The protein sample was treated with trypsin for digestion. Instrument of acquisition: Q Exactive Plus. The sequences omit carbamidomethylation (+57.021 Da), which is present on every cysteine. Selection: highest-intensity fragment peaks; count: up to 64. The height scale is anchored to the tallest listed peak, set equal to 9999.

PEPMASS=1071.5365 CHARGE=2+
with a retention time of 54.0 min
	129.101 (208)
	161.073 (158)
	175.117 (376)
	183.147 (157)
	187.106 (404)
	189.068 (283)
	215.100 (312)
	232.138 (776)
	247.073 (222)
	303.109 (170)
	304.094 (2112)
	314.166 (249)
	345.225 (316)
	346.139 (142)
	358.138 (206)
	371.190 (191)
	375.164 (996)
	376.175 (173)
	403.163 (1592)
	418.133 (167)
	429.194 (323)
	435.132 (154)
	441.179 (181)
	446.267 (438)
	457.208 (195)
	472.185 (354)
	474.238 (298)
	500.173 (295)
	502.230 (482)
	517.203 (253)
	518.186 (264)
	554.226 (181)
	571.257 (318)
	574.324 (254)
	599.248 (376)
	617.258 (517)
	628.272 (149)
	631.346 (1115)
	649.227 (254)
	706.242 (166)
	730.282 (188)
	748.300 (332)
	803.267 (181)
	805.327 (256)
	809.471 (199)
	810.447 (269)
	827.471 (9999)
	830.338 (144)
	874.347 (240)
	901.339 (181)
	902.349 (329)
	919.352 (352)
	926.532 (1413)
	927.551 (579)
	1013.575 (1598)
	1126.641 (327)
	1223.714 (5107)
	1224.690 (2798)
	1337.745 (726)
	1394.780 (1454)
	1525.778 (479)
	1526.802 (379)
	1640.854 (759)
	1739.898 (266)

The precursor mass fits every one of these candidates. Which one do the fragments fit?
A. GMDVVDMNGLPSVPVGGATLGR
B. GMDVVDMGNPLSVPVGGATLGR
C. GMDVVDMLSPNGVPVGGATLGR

Answer: B
Matched b and y ions per candidate: 20 for A, 23 for B and 17 for C.

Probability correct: 0.99
Peak assignments: 175.117 (y1) | 232.138 (y2) | 345.225 (y3) | 446.267 (y4) | 574.324 (y6) | 631.346 (y7) | 827.471 (y9) | 926.532 (y10) | 1013.575 (y11) | 1126.641 (y12) | 1223.714 (y13) | 1337.745 (y14) | 1394.780 (y15) | 1525.778 (y16) | 1640.854 (y17) | 1739.898 (y18) | 189.068 (b2) | 304.094 (b3) | 403.163 (b4) | 502.230 (b5) | 617.258 (b6) | 748.300 (b7) | 805.327 (b8) | 919.352 (b9) | 809.471 (y9-H2O) | 810.447 (y9-NH3) | 599.248 (b6-H2O) | 730.282 (b7-H2O) | 901.339 (b9-H2O) | 902.349 (b9-NH3) | 161.073 (a2) | 474.238 (a5) | 187.106 (int SV) | 215.100 (int DV) | 247.073 (int MD) | 303.109 (int MGN) | 346.139 (int MDV) | 429.194 (int DVVD)